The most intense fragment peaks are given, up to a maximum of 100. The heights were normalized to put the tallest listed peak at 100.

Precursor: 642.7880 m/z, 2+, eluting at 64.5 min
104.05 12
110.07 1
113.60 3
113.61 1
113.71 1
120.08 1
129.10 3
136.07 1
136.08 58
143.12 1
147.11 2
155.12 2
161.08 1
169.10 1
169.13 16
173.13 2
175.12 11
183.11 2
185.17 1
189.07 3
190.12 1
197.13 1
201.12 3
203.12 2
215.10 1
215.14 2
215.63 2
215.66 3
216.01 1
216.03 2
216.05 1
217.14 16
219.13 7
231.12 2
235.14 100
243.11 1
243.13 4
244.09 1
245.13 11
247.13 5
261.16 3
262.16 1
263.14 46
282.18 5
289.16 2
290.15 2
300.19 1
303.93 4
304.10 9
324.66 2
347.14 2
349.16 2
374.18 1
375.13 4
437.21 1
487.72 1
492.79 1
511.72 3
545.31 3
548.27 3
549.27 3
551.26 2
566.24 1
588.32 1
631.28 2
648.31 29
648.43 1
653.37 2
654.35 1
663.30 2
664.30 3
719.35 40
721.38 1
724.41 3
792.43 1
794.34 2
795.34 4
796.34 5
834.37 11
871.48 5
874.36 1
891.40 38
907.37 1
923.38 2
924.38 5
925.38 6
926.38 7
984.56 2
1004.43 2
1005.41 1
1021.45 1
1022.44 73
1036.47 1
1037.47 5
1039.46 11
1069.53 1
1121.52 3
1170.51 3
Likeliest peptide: YVMGDAPNFDR [99%]
Chemical formula: C56H81N15O18S
Theoretical neutral mass: 1283.5605 Da
Explained intensity: 68%
Bonds covered: 9 of 10
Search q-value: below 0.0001
Protein match: Glutathione S-transferase Mu 3 (Gstm3, P19639)
Neutral mass: 1283.561 Da
Fragment matches: 104.05 imm M; 120.08 imm F; 136.08 imm Y; 161.08 int(MG-CO); 169.10 int(AP); 175.12 y1; 189.07 int(MG); 203.12 int(VM-CO); 231.12 int(VM); 235.14 a2; 244.09 int(GDA); 263.14 b2; 290.15 y2; 304.10 int(MGD); 324.66 y5 2+; 375.13 int(MGDA); 437.21 y3; 511.72 y9 2+; 631.28 y5-NH3; 648.31 y5; 719.35 y6; 834.37 y7; 891.40 y8; 1004.43 y9-H2O; 1005.41 y9-NH3; 1022.44 y9; 1121.52 y10

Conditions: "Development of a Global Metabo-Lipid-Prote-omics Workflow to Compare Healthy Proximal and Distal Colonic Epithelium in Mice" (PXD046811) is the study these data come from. The sample comes from Mus musculus. Experimental condition: genotype: wild type; health: healthy. The proteins underwent trypsin digestion. Setup: Q Exactive HF-X, HCD.